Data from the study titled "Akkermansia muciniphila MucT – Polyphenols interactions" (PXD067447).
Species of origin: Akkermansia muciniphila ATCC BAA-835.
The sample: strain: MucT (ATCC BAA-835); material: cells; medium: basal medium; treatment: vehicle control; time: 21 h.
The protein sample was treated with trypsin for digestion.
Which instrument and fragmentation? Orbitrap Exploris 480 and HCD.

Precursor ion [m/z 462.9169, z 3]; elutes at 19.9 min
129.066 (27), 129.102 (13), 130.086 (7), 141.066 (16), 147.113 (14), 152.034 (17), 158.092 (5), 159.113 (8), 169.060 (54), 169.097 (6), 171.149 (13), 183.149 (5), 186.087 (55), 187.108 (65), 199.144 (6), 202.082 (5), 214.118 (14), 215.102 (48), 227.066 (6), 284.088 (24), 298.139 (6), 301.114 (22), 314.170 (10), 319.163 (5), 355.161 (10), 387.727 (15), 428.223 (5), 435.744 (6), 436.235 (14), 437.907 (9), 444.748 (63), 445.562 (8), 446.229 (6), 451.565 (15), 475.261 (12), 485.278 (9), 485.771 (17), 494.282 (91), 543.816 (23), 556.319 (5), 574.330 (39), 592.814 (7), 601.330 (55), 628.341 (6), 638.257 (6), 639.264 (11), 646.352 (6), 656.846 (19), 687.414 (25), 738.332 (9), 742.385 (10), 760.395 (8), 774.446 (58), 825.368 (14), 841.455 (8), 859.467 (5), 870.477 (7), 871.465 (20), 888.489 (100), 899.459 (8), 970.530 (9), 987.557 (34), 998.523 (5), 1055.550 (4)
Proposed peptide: GQDVVNSIVRGDK
Est. probability: 99%
PTMs: none | Precursor mass error: +1.9 ppm | Species: Akkermansia muciniphila | Neutral mass: 1385.729 Da | Stretches of unproven order: G1-Q2, G11-D12
Peak annotations: y1+ at 147.113; y3+ at 319.163; y4+ at 475.261; y5+ at 574.330; y6+ at 687.414; y7+ at 774.446; y7++ at 387.727; y8+ at 888.489; y8++ at 444.748; y9+ at 987.557; y9++ at 494.282; y10++ at 543.816; y11++ at 601.330; b2+ at 186.087; b3+ at 301.114; y1-H2O+ at 129.102; y1-NH3+ at 130.086; y5-H2O+ at 556.319; y8-H2O+ at 870.477; y8-NH3+ at 871.465; y8-H2O++ at 435.744; y8-NH3++ at 436.235; y9-NH3+ at 970.530; y9-H2O++ at 485.278; y9-NH3++ at 485.771; y11-NH3++ at 592.814; y12-NH3++ at 656.846; b2-NH3+ at 169.060; b3-NH3+ at 284.088; a2+ at 158.092; VV-CO internal at 171.149; DV-CO internal at 187.108; VV internal at 199.144; NS internal at 202.082; VN internal at 214.118; DV internal at 215.102; DVV internal at 314.170; VRGD internal at 428.223